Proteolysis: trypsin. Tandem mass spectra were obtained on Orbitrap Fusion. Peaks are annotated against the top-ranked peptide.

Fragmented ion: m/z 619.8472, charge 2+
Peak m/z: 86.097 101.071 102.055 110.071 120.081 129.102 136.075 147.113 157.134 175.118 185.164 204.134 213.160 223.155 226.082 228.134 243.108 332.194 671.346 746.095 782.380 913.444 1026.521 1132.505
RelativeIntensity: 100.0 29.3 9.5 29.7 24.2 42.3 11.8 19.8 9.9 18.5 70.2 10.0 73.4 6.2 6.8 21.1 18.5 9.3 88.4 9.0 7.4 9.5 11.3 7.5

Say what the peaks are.
86.097 [imm. L/I], 101.071 [imm. Q], 129.102 [y1-H2O], 147.113 [y1], 185.164 [a2], 204.134 [y2], 213.160 [b2], 228.134 [internal LN], 243.108 [internal NQ], 332.194 [y4], 671.346 [y8], 782.380 [y9-NH3], 913.444 [y10]

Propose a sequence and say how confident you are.
#1 IVLNQPGGQGAGK - 99%

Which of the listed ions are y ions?
y1, y2, y4, y8 and y10.

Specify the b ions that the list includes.
b2.